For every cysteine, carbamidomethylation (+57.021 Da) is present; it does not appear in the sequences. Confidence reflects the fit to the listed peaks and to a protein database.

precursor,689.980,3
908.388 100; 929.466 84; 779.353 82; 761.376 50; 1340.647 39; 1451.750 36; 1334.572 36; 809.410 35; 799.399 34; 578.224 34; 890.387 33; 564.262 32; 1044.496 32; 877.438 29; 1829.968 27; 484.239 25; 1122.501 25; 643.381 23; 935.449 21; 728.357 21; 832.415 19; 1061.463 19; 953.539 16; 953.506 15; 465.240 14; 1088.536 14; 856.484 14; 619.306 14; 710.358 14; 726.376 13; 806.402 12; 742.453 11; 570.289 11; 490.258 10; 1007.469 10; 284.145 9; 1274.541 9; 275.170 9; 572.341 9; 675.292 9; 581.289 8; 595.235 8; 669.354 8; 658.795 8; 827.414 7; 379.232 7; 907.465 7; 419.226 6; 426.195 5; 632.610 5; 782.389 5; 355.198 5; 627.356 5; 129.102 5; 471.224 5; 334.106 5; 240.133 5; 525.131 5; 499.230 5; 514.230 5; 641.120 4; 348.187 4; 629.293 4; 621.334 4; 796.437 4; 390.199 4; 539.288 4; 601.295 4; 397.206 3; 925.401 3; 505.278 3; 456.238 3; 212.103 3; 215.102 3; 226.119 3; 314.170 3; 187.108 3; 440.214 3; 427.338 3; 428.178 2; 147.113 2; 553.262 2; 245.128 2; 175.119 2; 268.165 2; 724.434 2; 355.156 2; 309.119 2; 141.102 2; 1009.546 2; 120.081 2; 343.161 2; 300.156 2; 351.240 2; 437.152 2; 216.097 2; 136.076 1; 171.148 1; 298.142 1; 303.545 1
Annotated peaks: y1 +K at 147.113, y3 +GA at 275.170, y4 +D at 390.199, y6 +SS at 564.262, y8 +SQ at 779.353, y9 +E at 908.388, y10 +V at 1007.469, y11 +D at 1122.501, b4 at 355.198, b5 +E at 484.239, b6 +P at 581.289, b7 +F at 728.357, b8 +A at 799.399, b10 +M[Oxidation]D at 1061.463, y1-H2O at 129.102, y7-NH3 at 675.292, y9-H2O at 890.387, b7-H2O at 710.358, int(PVA) at 268.165, int(AEP) at 298.142, int(VAE) at 300.156, int(AM[Oxidation]D) at 334.106, int(PVAE) at 397.206, int(PFAM[Oxidation]D) at 578.224, Imm-F at 120.081
Top candidate: SPVAEPFAM[Oxidation]DVESQSSDGAK, probability 98%
Mods: oxidation on M9; Chemical formula: C86H134N22O35S; Matched intensity: 38%; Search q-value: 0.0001; Neutral mass: 2066.918 Da

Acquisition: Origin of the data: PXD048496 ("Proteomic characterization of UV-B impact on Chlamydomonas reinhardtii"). Organism(s): Chlamydomonas reinhardtii. Conditions of this sample: material: cells, membrane-enriched pellet; treatment: UV-B; time: 16 h; medium: High Salt Medium. Proteins were proteolysed with trypsin. Data were collected on Q Exactive HF.